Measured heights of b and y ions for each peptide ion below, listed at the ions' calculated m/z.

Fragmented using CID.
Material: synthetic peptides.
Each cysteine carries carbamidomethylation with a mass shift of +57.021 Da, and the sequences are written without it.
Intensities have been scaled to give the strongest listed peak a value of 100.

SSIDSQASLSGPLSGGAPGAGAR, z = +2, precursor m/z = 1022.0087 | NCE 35
303.178;2.00 "y3" | 374.215;2.00 "y4" | 431.236;1.00 "y5" | 528.289;83.01 "y6" | 599.326;8.00 "y7" | 618.273;3.00 "b6"
656.347;10.00 "y8" | 689.310;8.00 "b7" | 713.369;47.00 "y9" | 776.342;4.00 "b8" | 777.405;3.00 "y18^2" | 800.401;36.01 "y10"
820.921;15.00 "y19^2" | 878.435;3.00 "y20^2" | 889.426;12.00 "b9" | 913.485;2.00 "y11" | 976.458;17.00 "b10" | 978.493;3.00 "y22^2"
1010.538;36.01 "y12" | 1033.480;3.00 "b11" | 1067.559;93.99 "y13" | 1130.532;2.00 "b12" | 1154.591;100.00 "y14" | 1243.616;11.00 "b13"
1267.675;24.00 "y15" | 1330.649;13.00 "b14" | 1354.707;37.01 "y16" | 1387.670;3.00 "b15" | 1425.745;18.99 "y17" | 1444.691;5.00 "b16"
1515.729;42.99 "b17" | 1553.803;2.00 "y18" | 1640.835;1.00 "y19" | 1669.803;1.00 "b19" | 1740.840;6.00 "b20" | 1868.898;3.00 "b22"

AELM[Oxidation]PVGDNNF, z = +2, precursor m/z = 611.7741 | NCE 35
201.087;2.00 "b2" | 280.129;3.00 "y2" | 314.171;10.00 "b3" | 394.172;3.00 "y3" | 461.206;89.99 "b4" | 509.199;8.00 "y4"
558.259;2.00 "b5" | 566.221;60.01 "y5" | 657.328;77.98 "b6" | 665.289;1.00 "y6" | 714.349;12.00 "b7" | 762.342;100.00 "y7"
829.376;6.00 "b8" | 909.377;9.00 "y8" | 943.419;5.00 "b9" | 1057.462;16.00 "b10"

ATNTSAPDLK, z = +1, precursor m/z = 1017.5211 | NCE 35
388.183;2.00 "b4" | 472.277;100.00 "y4" | 475.215;4.00 "b5" | 543.314;15.00 "y5" | 546.252;18.99 "b6" | 630.346;13.00 "y6"
731.393;9.00 "y7" | 758.332;11.00 "b8" | 845.436;14.00 "y8" | 871.416;7.00 "b9" | 946.484;1.00 "y9"

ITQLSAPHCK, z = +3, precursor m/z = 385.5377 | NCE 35
147.113;2.00 "y1" | 215.139;21.00 "b2" | 271.131;12.00 "y4^2" | 307.143;8.00 "y2" | 343.198;5.00 "b3" | 350.166;9.00 "y6^2"
406.708;23.00 "y7^2" | 444.202;1.00 "y3" | 456.282;77.00 "b4" | 470.737;100.00 "y8^2" | 521.261;49.00 "y9^2" | 541.255;9.00 "y4"
543.314;1.00 "b5" | 612.292;2.00 "y5" | 699.324;5.00 "y6" | 812.408;2.00 "y7"

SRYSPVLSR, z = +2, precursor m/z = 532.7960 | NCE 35
175.119;23.00 "y1" | 237.655;1.00 "y4^2" | 244.140;18.01 "b2" | 262.151;15.00 "y2" | 286.182;2.00 "y5^2" | 296.148;2.00 "b5^2"
329.698;1.00 "y6^2" | 345.682;5.00 "b6^2" | 375.235;10.00 "y3" | 402.224;2.00 "b7^2" | 407.204;6.00 "b3" | 474.303;6.00 "y4"
489.280;10.00 "y8^2" | 494.236;12.00 "b4" | 571.356;56.01 "y5" | 658.388;38.99 "y6" | 690.357;35.01 "b6" | 803.441;45.00 "b7"
821.452;100.00 "y7" | 890.473;30.00 "b8"

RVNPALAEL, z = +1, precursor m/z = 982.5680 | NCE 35
370.220;11.00 "b3" | 467.272;3.00 "b4" | 538.310;7.00 "b5" | 613.356;9.00 "y6" | 651.394;10.00 "b6" | 722.431;18.99 "b7"
727.398;2.00 "y7" | 851.473;100.00 "b8"

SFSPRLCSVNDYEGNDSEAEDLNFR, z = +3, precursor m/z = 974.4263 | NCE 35
322.140;5.00 "b3" | 397.196;2.50 "y6^2" | 419.193;5.00 "b4" | 432.714;5.00 "y7^2" | 436.230;20.00 "y3" | 468.224;2.50 "b8^2"
497.235;2.50 "y8^2" | 517.758;2.50 "b9^2" | 540.751;2.50 "y9^2" | 549.314;27.49 "y4" | 574.779;2.50 "b10^2" | 575.294;7.50 "b5"
598.265;5.00 "y10^2" | 632.293;7.50 "b11^2" | 655.286;7.50 "y11^2" | 664.341;42.50 "y5" | 683.797;10.00 "y12^2" | 688.378;12.50 "b6"
713.825;12.50 "b12^2" | 748.318;12.50 "y13^2" | 778.346;27.49 "b13^2" | 793.384;47.51 "y6" | 806.857;12.50 "b14^2" | 829.850;25.00 "y14^2"
848.408;22.50 "b7" | 864.421;100.00 "y7" | 887.364;17.50 "y15^2" | 921.392;70.02 "b16^2" | 935.440;20.00 "b8" | 944.385;45.00 "y16^2"
964.908;15.00 "b17^2" | 993.464;30.00 "y8" | 1029.429;35.01 "b18^2" | 1034.509;20.00 "b9" | 1037.435;15.00 "y18^2" | 1064.948;20.00 "b19^2"
1080.496;62.50 "y9" | 1117.451;5.00 "y19^2" | 1129.469;25.00 "b20^2" | 1148.552;12.50 "b10" | 1173.993;10.00 "y20^2" | 1186.982;10.00 "b21^2"
1195.523;27.49 "y10" | 1243.524;22.50 "b22^2" | 1252.043;10.00 "y21^2" | 1263.579;20.00 "b11" | 1300.570;30.00 "y22^2" | 1309.566;15.00 "y11"
1344.086;20.00 "y23^2" | 1366.587;39.99 "y12" | 1374.080;7.50 "b24^2" | 1417.620;5.00 "y24^2" | 1426.642;12.50 "b12" | 1495.630;12.50 "y13"
1555.685;15.00 "b13"